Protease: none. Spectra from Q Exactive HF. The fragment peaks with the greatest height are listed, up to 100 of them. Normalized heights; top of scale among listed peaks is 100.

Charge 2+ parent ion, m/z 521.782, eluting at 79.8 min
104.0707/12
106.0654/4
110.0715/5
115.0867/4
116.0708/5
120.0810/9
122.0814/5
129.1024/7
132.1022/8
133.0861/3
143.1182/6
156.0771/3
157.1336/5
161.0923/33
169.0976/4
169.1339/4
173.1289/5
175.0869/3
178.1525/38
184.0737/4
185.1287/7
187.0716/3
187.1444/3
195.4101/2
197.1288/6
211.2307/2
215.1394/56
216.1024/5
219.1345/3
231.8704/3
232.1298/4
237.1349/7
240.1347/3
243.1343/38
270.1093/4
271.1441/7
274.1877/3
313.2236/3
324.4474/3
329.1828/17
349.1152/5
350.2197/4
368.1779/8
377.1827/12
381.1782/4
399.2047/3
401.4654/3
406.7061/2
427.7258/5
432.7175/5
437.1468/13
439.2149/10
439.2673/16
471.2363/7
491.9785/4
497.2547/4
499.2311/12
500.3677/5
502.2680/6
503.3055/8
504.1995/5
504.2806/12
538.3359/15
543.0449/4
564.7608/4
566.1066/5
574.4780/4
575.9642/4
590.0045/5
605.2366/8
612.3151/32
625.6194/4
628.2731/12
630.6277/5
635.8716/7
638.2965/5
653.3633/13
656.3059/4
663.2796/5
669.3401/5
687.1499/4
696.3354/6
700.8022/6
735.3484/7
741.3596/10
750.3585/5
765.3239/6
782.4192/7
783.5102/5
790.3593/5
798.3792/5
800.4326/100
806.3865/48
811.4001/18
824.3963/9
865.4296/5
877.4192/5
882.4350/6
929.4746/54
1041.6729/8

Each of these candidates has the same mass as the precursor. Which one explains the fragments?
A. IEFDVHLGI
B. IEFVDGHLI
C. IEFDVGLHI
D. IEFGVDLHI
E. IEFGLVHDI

Pick A, IEFDVHLGI.

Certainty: firm
Matched peaks:
m/z 110.0715: imm(H)
m/z 120.0810: imm(F)
m/z 132.1022: y1
m/z 215.1394: a2
m/z 243.1343: b2
m/z 350.2197: internal VHL
m/z 427.7258: b7^2
m/z 439.2673: y4
m/z 499.2311: internal FDVH
m/z 538.3359: y5
m/z 653.3633: y6
m/z 741.3596: b6
m/z 782.4192: y7-18
m/z 800.4326: y7
m/z 929.4746: y8